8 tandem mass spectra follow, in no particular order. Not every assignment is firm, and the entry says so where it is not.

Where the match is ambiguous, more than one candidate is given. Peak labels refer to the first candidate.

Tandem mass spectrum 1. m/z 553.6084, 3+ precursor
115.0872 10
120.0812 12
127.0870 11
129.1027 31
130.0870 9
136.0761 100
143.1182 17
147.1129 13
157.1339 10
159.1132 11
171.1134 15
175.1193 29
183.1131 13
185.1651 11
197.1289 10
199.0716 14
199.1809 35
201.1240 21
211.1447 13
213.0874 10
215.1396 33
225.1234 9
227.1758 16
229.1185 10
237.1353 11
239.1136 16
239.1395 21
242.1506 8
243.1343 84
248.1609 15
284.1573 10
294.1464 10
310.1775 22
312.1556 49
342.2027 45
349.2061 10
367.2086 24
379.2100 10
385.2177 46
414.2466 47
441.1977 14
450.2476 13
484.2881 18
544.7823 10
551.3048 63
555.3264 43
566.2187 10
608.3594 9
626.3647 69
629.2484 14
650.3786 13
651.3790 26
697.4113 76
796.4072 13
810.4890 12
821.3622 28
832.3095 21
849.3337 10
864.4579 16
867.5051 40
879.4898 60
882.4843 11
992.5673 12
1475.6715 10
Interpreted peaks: 147.1129 (y1 +K) | 248.1609 (y2 +T) | 385.2177 (y3 +H) | 484.2881 (y4 +V) | 555.3264 (y5 +A) | 626.3647 (y6 +A) | 697.4113 (y7 +A) | 349.2061 (y7++) | 810.4890 (y8 +L) | 867.5051 (y9 +G) | 171.1134 (b2 +LG) | 629.2484 (b6) | 849.3337 (b8 +YG) | 129.1027 (y1-H2O) | 130.0870 (y1-NH3) | 367.2086 (y3-H2O) | 608.3594 (y6-H2O) | 832.3095 (b8-NH3) | 143.1182 (a2) | 242.1506 (internal GLA) | 379.2100 (internal AAVH) | 136.0761 (immonium Y)
Likeliest peptide: LGNDS(+27.99)NYGLAAAVHTK
Confidence in the match: leaning
Alternatives: (+27.99)-LGNDSNYGLAAAVHTK (doubtful)
Protein match: Aldehyde dehydrogenase (SMACR_08869, A0A8S8ZEQ2); Taxon: Sordaria macrospora

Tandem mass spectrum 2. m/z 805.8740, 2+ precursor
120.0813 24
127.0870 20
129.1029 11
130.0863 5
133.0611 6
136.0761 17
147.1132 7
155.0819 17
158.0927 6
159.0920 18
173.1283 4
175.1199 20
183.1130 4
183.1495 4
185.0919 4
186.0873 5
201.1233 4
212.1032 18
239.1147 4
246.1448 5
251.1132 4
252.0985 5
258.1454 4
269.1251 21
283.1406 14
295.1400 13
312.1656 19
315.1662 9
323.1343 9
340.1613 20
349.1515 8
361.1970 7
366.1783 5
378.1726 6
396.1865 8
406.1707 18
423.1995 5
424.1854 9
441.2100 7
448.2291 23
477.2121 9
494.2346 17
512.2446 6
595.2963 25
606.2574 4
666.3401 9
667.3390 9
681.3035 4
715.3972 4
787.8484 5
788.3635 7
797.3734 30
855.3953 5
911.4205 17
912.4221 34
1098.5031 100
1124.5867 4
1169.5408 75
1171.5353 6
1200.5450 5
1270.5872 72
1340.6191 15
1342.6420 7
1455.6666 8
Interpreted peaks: 175.1199 (y1 +R) | 361.1970 (y2 +W) | 448.2291 (y3 +S) | 595.2963 (y4 +F) | 666.3401 (y5 +A) | 797.3734 (y6 +M) | 911.4205 (y7 +N) | 1340.6191 (y11) | 155.0819 (b2 +GP) | 269.1251 (b3 +N) | 340.1613 (b4 +A) | 441.2100 (b5 +T) | 512.2446 (b6 +A) | 158.0927 (y1-NH3) | 251.1132 (b3-H2O) | 252.0985 (b3-NH3) | 323.1343 (b4-NH3) | 423.1995 (b5-H2O) | 424.1854 (b5-NH3) | 494.2346 (b6-H2O) | 681.3035 (b7-NH3) | 127.0870 (a2) | 312.1656 (a4) | 283.1406 (internal PNA) | 120.0813 (immonium F) | 159.0920 (immonium W) | 667.3390 (y5 M+1) | 912.4221 (y7 M+1)
Likeliest peptide: GPNATAWNMAFSWR via the M+2 peak
Confidence in the match: confident
PTMs: none; Backbone bonds with an ion: 12 of 13; Protein match: SGT1 protein (SMACR_03192, A0A8S9A196); Taxon: Sordaria macrospora

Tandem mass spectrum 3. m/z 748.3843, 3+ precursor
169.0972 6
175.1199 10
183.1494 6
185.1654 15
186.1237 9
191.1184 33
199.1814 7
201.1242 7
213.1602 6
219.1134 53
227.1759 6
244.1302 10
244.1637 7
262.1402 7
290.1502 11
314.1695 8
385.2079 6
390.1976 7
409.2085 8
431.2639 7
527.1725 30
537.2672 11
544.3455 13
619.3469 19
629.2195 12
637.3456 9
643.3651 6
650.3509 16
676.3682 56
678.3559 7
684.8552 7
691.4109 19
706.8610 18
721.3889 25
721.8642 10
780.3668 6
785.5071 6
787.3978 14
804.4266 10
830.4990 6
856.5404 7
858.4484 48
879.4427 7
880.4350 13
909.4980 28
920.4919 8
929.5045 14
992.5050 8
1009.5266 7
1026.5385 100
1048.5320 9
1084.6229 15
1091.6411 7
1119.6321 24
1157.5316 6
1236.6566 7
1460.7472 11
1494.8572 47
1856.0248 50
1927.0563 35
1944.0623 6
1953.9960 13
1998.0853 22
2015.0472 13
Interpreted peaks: 390.1976 (y3 +NEK) | 537.2672 (y4 +F) | 650.3509 (y5 +L) | 721.3889 (y6 +A) | 858.4484 (y7 +H) | 1026.5385 (y9 +PA) | 1953.9960 (y17) | 1048.5320 (y19++ +AA) | 219.1134 (b2 +FA) | 290.1502 (b3 +A) | 1856.0248 (y17-H3PO4) | 1927.0563 (y18-H3PO4) | 1998.0853 (y19-H3PO4) | 909.4980 (b9-H3PO4) | 1119.6321 (b11-H3PO4) | 191.1184 (a2) | 169.0972 (internal AP) | 637.3456 (internal PAHALF)
Likeliest peptide: FAAPSRPLS(+79.97)PLPAHALFNEK
Confidence in the match: fairly confident
Alternatives: FAAPS(+79.97)RPLSPLPAHALFNEK (doubtful)
PTMs: phosphorylation on S9; Backbone bonds with an ion: 9 of 19; Protein match: ATP citrate synthase (acl1, A0A8S8ZNB4); Taxon: Sordaria macrospora

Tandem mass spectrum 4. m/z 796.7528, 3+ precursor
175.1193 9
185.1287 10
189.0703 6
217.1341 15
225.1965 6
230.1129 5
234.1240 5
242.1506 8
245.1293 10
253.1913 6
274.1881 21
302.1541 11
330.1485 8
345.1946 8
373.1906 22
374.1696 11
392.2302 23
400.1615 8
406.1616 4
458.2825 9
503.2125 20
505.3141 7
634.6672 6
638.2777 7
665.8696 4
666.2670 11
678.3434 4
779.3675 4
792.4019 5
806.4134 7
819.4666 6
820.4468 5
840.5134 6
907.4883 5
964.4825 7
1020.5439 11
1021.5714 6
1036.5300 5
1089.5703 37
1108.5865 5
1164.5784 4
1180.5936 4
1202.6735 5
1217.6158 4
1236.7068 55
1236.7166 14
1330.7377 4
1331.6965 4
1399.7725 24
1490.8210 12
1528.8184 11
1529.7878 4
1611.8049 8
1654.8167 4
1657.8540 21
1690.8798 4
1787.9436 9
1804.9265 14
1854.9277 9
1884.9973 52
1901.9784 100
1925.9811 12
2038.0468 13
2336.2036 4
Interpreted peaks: 840.5134 (y9) | 1236.7068 (y13) | 1399.7725 (y14 +Y) | 1528.8184 (y15 +E) | 1657.8540 (y16 +E) | 1804.9265 (y17 +F) | 1901.9784 (y18 +P) | 185.1287 (b2 +AI) | 373.1906 (b4 +MG) | 1854.9277 (b17-NH3) | 345.1946 (a4) | 302.1541 (internal IMG) | 374.1696 (internal PFE) | 406.1616 (internal FEE) | 503.2125 (internal PFEE)
Likeliest peptide: AIMGLPFEEYPAIDRPAGGVGVK via the M+1 peak
Confidence in the match: fairly confident
PTMs: none; Backbone bonds with an ion: 9 of 22; Protein match: Pyrimidine-specific carbamoyl phosphate synthase-aspartate carbamoyl transferase (SMACR_00930, A0A8S8ZWV7); Taxon: Sordaria macrospora

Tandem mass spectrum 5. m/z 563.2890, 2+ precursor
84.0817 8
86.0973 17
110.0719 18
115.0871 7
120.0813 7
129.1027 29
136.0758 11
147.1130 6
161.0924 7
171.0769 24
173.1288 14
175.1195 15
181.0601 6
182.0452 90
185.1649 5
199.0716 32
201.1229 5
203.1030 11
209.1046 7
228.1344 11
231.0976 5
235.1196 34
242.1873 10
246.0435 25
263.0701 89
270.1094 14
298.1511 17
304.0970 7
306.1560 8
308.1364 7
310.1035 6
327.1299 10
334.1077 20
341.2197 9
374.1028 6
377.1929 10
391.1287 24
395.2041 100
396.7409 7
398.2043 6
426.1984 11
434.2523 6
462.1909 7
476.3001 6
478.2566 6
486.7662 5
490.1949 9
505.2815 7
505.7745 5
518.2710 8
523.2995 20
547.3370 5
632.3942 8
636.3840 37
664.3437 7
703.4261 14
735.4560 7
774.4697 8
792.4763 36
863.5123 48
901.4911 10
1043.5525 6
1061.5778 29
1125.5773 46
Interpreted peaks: 161.0924 (y2 +AA) | 298.1511 (y3 +H) | 395.2041 (y4 +P) | 523.2995 (y5 +K) | 636.3840 (y6 +L) | 735.4560 (y7 +V) | 792.4763 (y8 +G) | 396.7409 (y8++) | 863.5123 (y9 +A) | 505.7745 (y10++ +M(+15.99)) | 263.0701 (b2 +DM(+15.99)) | 334.1077 (b3 +A) | 391.1287 (b4 +G) | 490.1949 (b5 +V) | 377.1929 (y4-H2O) | 199.0716 (b2-CH4SO) | 270.1094 (b3-CH4SO) | 327.1299 (b4-CH4SO) | 426.1984 (b5-CH4SO) | 901.4911 (b9-CH4SO) | 1125.5773 (prec) | 209.1046 (internal HA) | 228.1344 (internal AGV) | 235.1196 (internal PH) | 242.1873 (internal LK) | 306.1560 (internal PHA) | 341.2197 (internal AGVL) | 434.2523 (internal KPHA) | 476.3001 (internal LKPH) | 84.0817 (immonium K-NH3) | 86.0973 (immonium L/I) | 110.0719 (immonium H)
Likeliest peptide: DM(+15.99)AGVLKPHAA
Confidence in the match: confident
PTMs: oxidation on M2; Backbone bonds with an ion: 9 of 10; Protein match: Pyruvate carboxylase (SMACR_05967, A0A8S8ZUM7); Taxon: Sordaria macrospora; Peptide ends: one end was not made by the enzyme

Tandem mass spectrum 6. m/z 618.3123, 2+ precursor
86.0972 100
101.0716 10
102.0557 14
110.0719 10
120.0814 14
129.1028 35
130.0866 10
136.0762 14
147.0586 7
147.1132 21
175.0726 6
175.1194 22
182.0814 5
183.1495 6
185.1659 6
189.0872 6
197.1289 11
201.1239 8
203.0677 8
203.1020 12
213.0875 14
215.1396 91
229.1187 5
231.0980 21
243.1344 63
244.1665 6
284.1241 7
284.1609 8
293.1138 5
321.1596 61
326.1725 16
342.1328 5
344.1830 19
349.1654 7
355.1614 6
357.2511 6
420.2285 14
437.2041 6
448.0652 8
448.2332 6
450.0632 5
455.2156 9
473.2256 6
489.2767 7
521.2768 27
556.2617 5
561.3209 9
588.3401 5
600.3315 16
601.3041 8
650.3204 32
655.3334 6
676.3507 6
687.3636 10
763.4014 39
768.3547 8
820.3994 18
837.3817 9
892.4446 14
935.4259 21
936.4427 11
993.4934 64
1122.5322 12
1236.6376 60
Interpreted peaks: 147.1132 (y1 +K) | 321.1596 (y2 +C(+71.04)) | 420.2285 (y3 +V) | 521.2768 (y4 +T) | 650.3204 (y5 +E) | 763.4014 (y6 +L) | 892.4446 (y7 +E) | 993.4934 (y8 +T) | 1122.5322 (y9 +E) | 243.1344 (b2 +IE) | 344.1830 (b3 +T) | 473.2256 (b4 +E) | 129.1028 (y1-H2O) | 130.0866 (y1-NH3) | 326.1725 (b3-H2O) | 455.2156 (b4-H2O) | 215.1396 (a2) | 201.1239 (internal TV) | 203.1020 (internal ET-CO) | 213.0875 (internal ET-H2O) | 231.0980 (internal ET) | 86.0972 (immonium L/I) | 102.0557 (immonium E)
Likeliest peptide: IETELETVC(+71.04)K
Confidence in the match: fairly confident
PTMs: propionamide on C9; Backbone bonds with an ion: 9 of 9; Protein match: 14-3-3 domain-containing protein (SMACR_04577, A0A8S9A2I6); Taxon: Sordaria macrospora

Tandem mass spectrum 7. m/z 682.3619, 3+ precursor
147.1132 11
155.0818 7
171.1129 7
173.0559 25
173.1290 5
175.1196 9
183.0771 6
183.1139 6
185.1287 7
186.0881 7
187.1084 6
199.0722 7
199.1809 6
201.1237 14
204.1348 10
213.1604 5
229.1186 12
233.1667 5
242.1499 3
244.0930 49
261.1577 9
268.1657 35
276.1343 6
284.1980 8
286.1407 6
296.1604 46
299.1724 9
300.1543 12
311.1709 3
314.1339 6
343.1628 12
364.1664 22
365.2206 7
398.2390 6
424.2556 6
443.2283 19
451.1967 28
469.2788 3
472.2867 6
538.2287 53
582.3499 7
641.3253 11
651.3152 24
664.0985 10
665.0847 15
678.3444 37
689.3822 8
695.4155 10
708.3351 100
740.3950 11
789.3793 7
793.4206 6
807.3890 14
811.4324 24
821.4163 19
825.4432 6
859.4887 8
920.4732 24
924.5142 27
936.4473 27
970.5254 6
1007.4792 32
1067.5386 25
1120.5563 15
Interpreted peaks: 147.1132 (y1 +K) | 204.1348 (y2 +G) | 364.1664 (y3 +C(+57.02)) | 451.1967 (y4 +S) | 538.2287 (y5 +S) | 651.3152 (y6 +L) | 708.3351 (y7 +G) | 821.4163 (y8 +L) | 936.4473 (y9 +D) | 1007.4792 (y10 +A) | 1120.5563 (y11 +I) | 173.0559 (b2 +DG) | 244.0930 (b3 +A) | 343.1628 (b4 +V) | 641.3253 (b7 +GQL) | 740.3950 (b8 +V) | 811.4324 (b9 +A) | 924.5142 (b10 +L) | 187.1084 (y2-NH3) | 793.4206 (b9-H2O) | 171.1129 (internal AV) | 173.1290 (internal LS-CO) | 183.1139 (internal LS-H2O) | 185.1287 (internal AL) | 186.0881 (internal GQ) | 201.1237 (internal LS) | 213.1604 (internal LV) | 229.1186 (internal DL) | 242.1499 (internal QL) | 284.1980 (internal LVA) | 286.1407 (internal DLG) | 299.1724 (internal GQL) | 300.1543 (internal IAD) | 398.2390 (internal VGQL)
Likeliest peptide: DGAVGQLVALIADLGLSSC(+57.02)GK via the M+1 peak
Confidence in the match: confident
PTMs: carbamidomethylation on C19; Backbone bonds with an ion: 17 of 20; Protein match: DUF1760-domain-containing protein (SMACR_06706, A0A8S8ZS71); Taxon: Sordaria macrospora

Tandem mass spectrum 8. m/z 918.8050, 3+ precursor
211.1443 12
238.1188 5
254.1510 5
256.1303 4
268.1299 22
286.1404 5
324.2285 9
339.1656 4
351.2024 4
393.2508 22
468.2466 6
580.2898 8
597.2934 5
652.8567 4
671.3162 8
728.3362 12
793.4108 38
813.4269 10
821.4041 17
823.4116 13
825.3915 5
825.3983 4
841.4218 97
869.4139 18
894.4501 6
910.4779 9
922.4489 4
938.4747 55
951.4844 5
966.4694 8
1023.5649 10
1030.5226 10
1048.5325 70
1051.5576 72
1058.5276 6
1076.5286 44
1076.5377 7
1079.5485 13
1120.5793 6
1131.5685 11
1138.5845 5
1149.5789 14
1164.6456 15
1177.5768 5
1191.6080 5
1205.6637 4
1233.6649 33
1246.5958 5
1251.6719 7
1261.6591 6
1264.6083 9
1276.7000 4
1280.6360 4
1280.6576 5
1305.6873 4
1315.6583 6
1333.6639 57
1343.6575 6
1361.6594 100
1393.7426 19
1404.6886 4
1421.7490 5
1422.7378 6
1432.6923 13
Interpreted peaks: 468.2466 (y4) | 597.2934 (y5 +E) | 793.4108 (y7 +PV) | 894.4501 (y8 +T) | 951.4844 (y9 +G) | 1048.5325 (y10 +P) | 1149.5789 (y11 +T) | 1264.6083 (y12 +S(+27.99)) | 1361.6594 (y13 +P) | 1432.6923 (y14 +A) | 671.3162 (b6) | 728.3362 (b7 +G) | 841.4218 (b8 +L) | 938.4747 (b9 +P) | 1051.5576 (b10 +I) | 1164.6456 (b11 +L) | 1251.6719 (b12 +S) | 1393.7426 (b14 +AA) | 1030.5226 (y10-H2O) | 1131.5685 (y11-H2O) | 1246.5958 (y12-H2O) | 1343.6575 (y13-H2O) | 823.4116 (b8-H2O) | 1233.6649 (b12-H2O) | 652.8567 (b13-H2O++) | 813.4269 (a8) | 910.4779 (a9) | 1023.5649 (a10) | 211.1443 (internal LP) | 238.1188 (internal TPG-H2O) | 256.1303 (internal TPG) | 324.2285 (internal LPI)
Likeliest peptide: LGHSEFGLPILSAAPS(+27.99)TPGTPVESSFK
Confidence in the match: fairly confident
PTMs: formylation on S16; Backbone bonds with an ion: 17 of 26; Protein match: Biotin carboxylase (SMACR_09567, A0A8S8ZG96); Taxon: Sordaria macrospora

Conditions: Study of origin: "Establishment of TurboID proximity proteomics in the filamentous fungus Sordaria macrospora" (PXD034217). The sample was prepared from Sordaria macrospora. The enzyme used for digestion was trypsin. The peptides were measured on Q Exactive HF. The software merged each recognised isotope cluster into one peak at charge 1.